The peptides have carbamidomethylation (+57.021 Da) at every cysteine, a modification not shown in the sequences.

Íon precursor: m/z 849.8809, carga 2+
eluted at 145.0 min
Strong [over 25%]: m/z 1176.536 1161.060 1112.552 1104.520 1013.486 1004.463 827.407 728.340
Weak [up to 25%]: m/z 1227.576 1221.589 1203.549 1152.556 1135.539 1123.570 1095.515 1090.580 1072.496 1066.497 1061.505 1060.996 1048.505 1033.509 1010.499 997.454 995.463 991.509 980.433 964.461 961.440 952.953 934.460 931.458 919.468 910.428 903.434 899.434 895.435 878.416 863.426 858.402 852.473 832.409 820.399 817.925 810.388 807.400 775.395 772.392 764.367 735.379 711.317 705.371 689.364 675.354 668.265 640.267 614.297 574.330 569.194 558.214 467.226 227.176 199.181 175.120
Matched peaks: 175.120 (y1); 467.226 (y3); 569.194 (b7-H2O); 614.297 (y4); 668.265 (b8-H2O); 711.317 (y5-NH3); 728.340 (y5); 810.388 (y6-NH3); 827.407 (y6); 995.463 (y7-H2O); 1013.486 (y7); 1095.515 (y8-NH3); 1112.552 (y8); 1227.576 (y9)
Candidate sequences:
1) EGGGGNDVWVNFYER (prob. 0.99)
Mods: none | Error: +2.3 ppm | Explained intensity: 37% | Bond coverage: 8 of 14 | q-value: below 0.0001 | Protein's organism: Toxoplasma gondii | Order not fixed by the main ion series: E1-N6, Y13-E14

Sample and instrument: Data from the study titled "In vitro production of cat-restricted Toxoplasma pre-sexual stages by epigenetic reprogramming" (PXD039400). The study's record names Homo sapiens and Toxoplasma gondii RH. Sample details: strain: RH AP2XII-1 mAID / AP2XI-2 mAID; material: infected human foreskin fibroblast cells; genotype: AP2XII-1 and AP2XI-2 conditional double knockdown (auxin-inducible degron); treatment: indole-3-acetic acid (AP2 depletion); time: 48 h; medium: DMEM with 10% fetal bovine serum. The digestion used trypsin. The measurements were made on Q Exactive HF.